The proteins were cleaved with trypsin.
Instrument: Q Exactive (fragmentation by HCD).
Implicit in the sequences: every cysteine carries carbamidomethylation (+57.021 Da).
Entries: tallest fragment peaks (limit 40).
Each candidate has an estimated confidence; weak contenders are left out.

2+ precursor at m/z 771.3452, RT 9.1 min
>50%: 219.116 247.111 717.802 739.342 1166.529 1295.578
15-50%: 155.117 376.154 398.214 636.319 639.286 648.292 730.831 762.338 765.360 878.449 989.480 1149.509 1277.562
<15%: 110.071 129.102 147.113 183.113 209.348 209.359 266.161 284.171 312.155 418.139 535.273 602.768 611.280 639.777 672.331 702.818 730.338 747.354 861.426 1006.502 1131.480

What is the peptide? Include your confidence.
M(+15.99)VECQLETHNHK (99%)

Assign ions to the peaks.
147.11 -> y1, 284.17 -> y2, 398.21 -> y3, 535.27 -> y4, 636.32 -> y5, 765.36 -> y6, 878.45 -> y7, 1006.50 -> y8, 1166.53 -> y9, 1295.58 -> y10, 648.29 -> y10++, 247.11 -> b2, 376.15 -> b3, 129.10 -> y1-H2O, 266.16 -> y2-H2O, 747.35 -> y6-H2O, 861.43 -> y7-NH3, 989.48 -> y8-NH3, 1149.51 -> y9-NH3, 1277.56 -> y10-H2O, 639.29 -> y10-H2O++, 639.78 -> y10-NH3++, 183.11 -> b2-CH4SO, 312.16 -> b3-CH4SO, 219.12 -> a2, 739.34 -> precursor-CH4SO++, 762.34 -> precursor-H2O++, 418.14 -> ECQ internal, 110.07 -> immonium H

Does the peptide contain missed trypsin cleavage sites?
Count: 0.

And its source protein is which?
Serine/threonine-protein kinase WNK2 (WNK2, Q9Y3S1), residues 1201 to 1212.

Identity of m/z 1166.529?
The peak at m/z 1166.529 comes from y9, that is, the last 9 residues (CQLETHNHK), charge 1+.

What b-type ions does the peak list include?
b2 and b3.